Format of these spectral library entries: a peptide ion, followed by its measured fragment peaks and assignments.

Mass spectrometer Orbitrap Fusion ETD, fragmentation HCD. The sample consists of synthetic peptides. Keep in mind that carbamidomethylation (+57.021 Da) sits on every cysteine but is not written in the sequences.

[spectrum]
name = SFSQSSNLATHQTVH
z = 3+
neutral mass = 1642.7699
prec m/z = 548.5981
#m/z,I(rel) %,ion
105.066,4,
110.071,7,immonium H
120.081,11,immonium F
156.077,26,y1
162.091,4,
207.112,100,a2
216.098,12,internal SQ
235.107,22,b2
255.145,3,y2
303.129,3,internal SQS
322.139,4,b3
356.193,3,y3
458.883,4,
464.560,4,
464.893,8,
465.222,3,
466.244,3,y4-H2O
484.252,3,y4
542.592,4,precursor-H2O(3+)
542.926,5,precursor-NH3(3+)
554.279,9,y10(2+)
588.790,4,y11-H2O(2+)
589.290,5,y11-H2O(2+) isotope
597.796,32,y11(2+)
621.309,7,y5
652.818,3,y12-H2O(2+)
653.314,12,y12-NH3(2+)
661.820,4,y12(2+)
678.811,3,
687.828,4,
688.320,3,
696.334,7,y13-H2O(2+)
696.834,9,y13-NH3(2+)
705.341,40,y13(2+)
722.358,11,y6
793.395,13,y7
906.477,5,y8
1021.514,4,
1194.580,6,y11
1254.600,3,
How sure: confident

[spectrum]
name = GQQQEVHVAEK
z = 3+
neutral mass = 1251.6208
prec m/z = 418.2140
#m/z,I(rel) %,ion
101.071,15,immonium Q
110.071,66,immonium H
120.081,20,
129.066,50,
129.102,63,y1-H2O
130.086,31,y1-NH3
141.065,19,
147.113,56,y1
152.034,24,
156.076,31,
169.060,66,b2-NH3
186.087,75,b2
212.101,17,
231.125,18,
237.134,19,internal VH
240.098,48,
258.144,10,y2-H2O
276.155,17,y2
292.162,32,y5(2+)
308.146,16,
341.698,28,y6(2+)
347.193,60,y3
369.141,28,
382.178,35,
393.205,20,
397.213,36,y7-H2O(2+)
406.865,37,
446.262,51,y4
461.240,32,y8-H2O(2+)
461.735,68,y8-NH3(2+)
516.758,20,
517.254,36,
525.270,93,y9-H2O(2+)
525.766,100,y9-NH3(2+)
583.320,66,y5
589.796,18,y10-NH3(2+)
605.269,27,
682.383,21,y6
811.432,25,y7
904.413,16,
How sure: confident